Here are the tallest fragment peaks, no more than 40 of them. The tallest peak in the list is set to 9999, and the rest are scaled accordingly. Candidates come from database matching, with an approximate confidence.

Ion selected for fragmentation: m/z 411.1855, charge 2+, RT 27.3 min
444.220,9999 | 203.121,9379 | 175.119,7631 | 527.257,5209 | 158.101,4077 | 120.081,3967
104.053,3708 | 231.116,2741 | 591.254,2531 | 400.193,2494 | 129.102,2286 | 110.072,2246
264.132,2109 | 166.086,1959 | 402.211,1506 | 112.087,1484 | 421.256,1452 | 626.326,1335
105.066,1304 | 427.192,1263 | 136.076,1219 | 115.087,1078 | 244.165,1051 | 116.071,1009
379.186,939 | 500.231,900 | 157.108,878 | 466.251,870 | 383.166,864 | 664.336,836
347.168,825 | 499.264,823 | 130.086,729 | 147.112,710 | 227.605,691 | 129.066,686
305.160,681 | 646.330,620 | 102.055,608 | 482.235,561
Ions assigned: 175.119 [y(1)]; 347.168 [y(3)]; 444.220 [y(4)]; 591.254 [y(5)]; 231.116 [b(2)]; 157.108 [y(1)-H2O]; 427.192 [y(4)-NH3]; 527.257 [y(5)-CH4SO]; 626.326 [y(6)-CH4SO]; 203.121 [a(2)]; 379.186 [parent-CH4SO(2+)]; 104.053 [imm. M]; 112.087 [imm. R-NH3]
Matches:
1) MVM[Oxidation]PGDR (near certain)
PTMs: oxidation on M3 | Formula: C32H56N10O11S2 | Theoretical neutral mass: 820.3571 Da | Matched intensity: 56% | Backbone bonds with an ion: 4 of 6 | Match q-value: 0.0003

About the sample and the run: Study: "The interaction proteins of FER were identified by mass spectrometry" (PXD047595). The sample was obtained from Arabidopsis thaliana. Sample details: genotype: FER-GFP transgenic; treatment: FER-GFP pull-down. Proteins were digested with trypsin. MS/MS on Q Exactive Plus, fragmentation by HCD.